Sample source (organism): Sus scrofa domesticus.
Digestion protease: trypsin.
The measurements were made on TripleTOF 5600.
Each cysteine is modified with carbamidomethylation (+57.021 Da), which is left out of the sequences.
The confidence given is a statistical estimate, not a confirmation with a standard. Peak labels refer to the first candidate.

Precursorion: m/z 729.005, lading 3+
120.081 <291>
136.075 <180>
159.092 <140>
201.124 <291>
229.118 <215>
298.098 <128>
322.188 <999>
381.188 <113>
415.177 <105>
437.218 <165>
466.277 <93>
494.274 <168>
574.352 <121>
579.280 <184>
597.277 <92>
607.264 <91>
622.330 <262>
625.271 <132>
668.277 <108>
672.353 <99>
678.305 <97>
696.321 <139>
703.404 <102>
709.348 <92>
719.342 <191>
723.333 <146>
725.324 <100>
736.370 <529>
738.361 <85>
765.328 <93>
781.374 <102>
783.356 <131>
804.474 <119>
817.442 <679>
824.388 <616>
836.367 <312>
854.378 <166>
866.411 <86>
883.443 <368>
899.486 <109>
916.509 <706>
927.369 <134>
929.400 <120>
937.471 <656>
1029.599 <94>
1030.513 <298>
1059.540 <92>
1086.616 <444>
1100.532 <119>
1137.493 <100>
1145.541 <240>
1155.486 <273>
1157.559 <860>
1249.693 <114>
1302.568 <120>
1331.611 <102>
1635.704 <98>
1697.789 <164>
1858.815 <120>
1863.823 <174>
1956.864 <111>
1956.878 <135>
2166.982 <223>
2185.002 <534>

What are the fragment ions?
y2: 322.188
y3: 437.218
y5: 622.330
y6: 736.370
y7: 883.443
y8: 1030.513
y9: 1145.541
y10: 1331.611
y14: 1697.789
y15 2+: 929.400
y16: 1956.878
b2: 229.118
b5: 625.271
b6: 696.321
b7: 783.356
b8: 854.378
b10: 1155.486
b11: 1302.568
b12 2+: 725.324
b16: 1863.823
y6-NH3: 719.342
y7-NH3: 866.411
b5-H2O: 607.264
b6-H2O: 678.305
b7-H2O: 765.328
b8-H2O: 836.367
b10-H2O: 1137.493
a2: 201.124
parent-NH3 3+: 723.333
parent: 2185.002
internal-CH: 298.098
imm. F: 120.081
imm. W: 159.092

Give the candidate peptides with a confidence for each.
1) EVVCHASAWDFFNGKDFR (99%)

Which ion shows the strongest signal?
That peak, m/z 322.188, is y2: the last 2 residues (FR), charge 1+.

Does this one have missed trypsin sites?
1 altogether: after K15.

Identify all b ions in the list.
b2, b5, b6, b7, b8, b10, b11, b12 and b16.

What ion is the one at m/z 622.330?
m/z 622.330 is assigned as y5, that is, the last 5 residues (GKDFR), charge 1+.